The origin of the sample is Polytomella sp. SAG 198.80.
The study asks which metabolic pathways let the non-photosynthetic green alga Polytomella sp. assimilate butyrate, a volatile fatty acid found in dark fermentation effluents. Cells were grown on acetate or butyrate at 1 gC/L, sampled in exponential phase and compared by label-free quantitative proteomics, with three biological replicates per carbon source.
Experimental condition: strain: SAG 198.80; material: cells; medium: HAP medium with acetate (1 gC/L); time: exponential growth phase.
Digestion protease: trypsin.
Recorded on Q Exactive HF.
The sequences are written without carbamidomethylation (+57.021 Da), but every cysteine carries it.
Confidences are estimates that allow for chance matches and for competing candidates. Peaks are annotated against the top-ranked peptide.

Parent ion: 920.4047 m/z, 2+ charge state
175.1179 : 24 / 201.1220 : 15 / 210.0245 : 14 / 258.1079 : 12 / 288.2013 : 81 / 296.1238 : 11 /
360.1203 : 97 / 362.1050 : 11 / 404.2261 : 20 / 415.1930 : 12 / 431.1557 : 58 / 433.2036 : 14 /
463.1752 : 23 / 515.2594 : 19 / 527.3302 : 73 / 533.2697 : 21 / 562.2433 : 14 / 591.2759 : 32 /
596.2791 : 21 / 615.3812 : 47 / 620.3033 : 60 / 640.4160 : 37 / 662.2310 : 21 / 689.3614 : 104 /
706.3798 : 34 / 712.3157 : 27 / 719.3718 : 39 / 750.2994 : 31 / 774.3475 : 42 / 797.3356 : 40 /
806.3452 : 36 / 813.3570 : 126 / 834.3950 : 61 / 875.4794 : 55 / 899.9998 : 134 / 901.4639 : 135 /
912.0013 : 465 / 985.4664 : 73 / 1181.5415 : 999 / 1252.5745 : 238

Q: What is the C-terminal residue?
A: It is lysine (K).

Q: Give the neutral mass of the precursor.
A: Applying (m/z − 1.00728) × 2 yields 1838.795 Da.

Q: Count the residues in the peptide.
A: Peptide length = 16 residues.

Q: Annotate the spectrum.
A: 1181.54 (y10) | 1252.57 (y11) | 360.12 (PDM[Oxidation] internal) | 834.40 (y7) | 620.30 (y5) | 431.16 (PDM[Oxidation]A internal) | 774.35 (y14-CH4SO++) | 797.34 (y14-H2O++) | 719.37 (y6) | 806.35 (y14++) | 591.28 (y10++) | 533.27 (y4) | 404.23 (y3) | 515.26 (y4-H2O) | 201.12 (a2)

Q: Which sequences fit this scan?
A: EVPDM[Oxidation]APSYDVSEWAK (prob. 99%)